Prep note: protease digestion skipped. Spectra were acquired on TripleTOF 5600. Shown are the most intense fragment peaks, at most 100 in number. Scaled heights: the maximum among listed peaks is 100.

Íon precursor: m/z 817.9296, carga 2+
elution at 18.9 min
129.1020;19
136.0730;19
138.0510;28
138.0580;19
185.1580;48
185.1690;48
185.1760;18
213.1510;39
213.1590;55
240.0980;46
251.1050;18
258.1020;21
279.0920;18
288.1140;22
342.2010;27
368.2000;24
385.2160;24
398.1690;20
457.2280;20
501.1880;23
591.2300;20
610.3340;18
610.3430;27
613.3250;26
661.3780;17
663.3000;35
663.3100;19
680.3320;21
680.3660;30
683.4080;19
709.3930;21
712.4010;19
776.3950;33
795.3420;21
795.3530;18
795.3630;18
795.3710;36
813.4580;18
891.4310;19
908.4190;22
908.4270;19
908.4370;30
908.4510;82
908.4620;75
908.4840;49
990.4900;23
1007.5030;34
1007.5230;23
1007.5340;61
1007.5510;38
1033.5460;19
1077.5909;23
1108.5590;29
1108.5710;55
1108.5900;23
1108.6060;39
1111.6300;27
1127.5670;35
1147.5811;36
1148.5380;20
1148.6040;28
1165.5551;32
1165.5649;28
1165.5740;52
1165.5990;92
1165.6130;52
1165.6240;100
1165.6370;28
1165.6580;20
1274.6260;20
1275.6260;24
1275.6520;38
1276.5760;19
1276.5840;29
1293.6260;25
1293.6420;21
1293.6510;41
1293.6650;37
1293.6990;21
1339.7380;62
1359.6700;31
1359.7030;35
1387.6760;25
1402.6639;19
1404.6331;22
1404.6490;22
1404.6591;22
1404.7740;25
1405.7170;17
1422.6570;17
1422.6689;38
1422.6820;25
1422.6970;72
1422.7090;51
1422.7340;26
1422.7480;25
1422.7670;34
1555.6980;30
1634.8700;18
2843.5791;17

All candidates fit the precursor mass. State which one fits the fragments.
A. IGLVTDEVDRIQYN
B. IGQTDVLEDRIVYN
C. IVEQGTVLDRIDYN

Answer: C (IVEQGTVLDRIDYN).

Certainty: 99%
Peak annotations:
- Y immonium, 136.0730
- a2, 185.1690
- b2, 213.1590
- y2-NH3, 279.0920
- b3, 342.2010
- internal LDR, 385.2160
- y5-NH3, 663.3100
- y5, 680.3320
- b7-H2O, 709.3930
- y6, 795.3630
- y7-NH3, 891.4310
- y7, 908.4510
- y8-NH3, 990.4900
- y8, 1007.5230
- y9, 1108.5590
- b10, 1111.6300
- y10-H2O, 1147.5811
- y10-NH3, 1148.5380
- y10, 1165.5740
- y11-H2O, 1275.6260
- y11, 1293.6420
- b12, 1339.7380
- y12-H2O, 1404.6591
- y12, 1422.6820